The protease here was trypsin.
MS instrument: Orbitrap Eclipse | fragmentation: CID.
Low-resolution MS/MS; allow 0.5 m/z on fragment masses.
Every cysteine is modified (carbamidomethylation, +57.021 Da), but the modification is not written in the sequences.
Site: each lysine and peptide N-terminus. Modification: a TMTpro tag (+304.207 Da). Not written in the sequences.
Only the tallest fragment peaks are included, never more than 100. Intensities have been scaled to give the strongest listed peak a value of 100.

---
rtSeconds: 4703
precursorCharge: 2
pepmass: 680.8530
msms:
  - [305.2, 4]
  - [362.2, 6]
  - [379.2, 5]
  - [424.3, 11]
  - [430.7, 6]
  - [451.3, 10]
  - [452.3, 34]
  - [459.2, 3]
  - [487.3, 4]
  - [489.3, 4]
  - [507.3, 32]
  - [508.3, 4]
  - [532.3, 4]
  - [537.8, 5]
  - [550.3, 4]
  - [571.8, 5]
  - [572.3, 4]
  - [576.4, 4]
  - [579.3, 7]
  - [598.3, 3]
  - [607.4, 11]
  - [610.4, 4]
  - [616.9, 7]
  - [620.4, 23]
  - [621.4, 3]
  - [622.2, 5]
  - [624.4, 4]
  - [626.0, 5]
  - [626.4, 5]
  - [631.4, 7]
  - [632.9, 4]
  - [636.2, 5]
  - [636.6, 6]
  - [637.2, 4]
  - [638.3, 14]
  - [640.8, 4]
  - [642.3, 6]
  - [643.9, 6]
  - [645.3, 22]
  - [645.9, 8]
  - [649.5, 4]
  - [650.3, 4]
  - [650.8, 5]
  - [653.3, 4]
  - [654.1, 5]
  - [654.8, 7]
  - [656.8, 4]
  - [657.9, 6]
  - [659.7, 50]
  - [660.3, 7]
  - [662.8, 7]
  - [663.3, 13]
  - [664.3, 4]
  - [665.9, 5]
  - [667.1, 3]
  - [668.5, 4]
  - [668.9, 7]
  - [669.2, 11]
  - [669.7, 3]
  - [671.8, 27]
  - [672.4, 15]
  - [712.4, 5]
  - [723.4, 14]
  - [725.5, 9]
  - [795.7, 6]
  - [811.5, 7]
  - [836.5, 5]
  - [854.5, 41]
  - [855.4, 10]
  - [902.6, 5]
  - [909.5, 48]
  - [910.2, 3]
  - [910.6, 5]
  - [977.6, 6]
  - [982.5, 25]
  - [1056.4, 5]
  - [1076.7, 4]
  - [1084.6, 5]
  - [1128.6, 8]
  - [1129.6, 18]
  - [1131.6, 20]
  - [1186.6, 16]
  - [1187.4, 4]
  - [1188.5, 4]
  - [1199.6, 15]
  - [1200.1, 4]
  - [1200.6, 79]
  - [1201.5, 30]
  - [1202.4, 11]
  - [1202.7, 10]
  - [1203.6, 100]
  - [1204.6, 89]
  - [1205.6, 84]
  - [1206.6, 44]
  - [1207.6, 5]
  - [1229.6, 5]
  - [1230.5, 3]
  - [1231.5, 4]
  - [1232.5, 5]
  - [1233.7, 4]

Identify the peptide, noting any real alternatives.
FWSEQFGR
Match confidence: high

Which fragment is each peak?
379.2 (y3), 507.3 (y4), 723.4 (y6), 909.5 (y7), 452.3 (b1), 638.3 (b2), 725.5 (b3), 854.5 (b4), 982.5 (b5), 1129.6 (b6), 1186.6 (b7), 620.4 (b2-H2O), 836.5 (b4-H2O), 424.3 (a1), 610.4 (a2), 671.8 (precursor-H2O++), 508.3 (y4 M+1), 855.4 (b4 M+1), 1187.4 (b7 M+1)

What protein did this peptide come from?
Oxidoreductase (J4032_26815, A0ABY3WPM3), residues 337 to 344; the same sequence is also encoded elsewhere (other genes: 1).

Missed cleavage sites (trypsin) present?
Missed sites: 0.

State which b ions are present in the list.
b1, b2, b3, b4, b5, b6 and b7.

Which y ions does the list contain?
y3, y4, y6 and y7.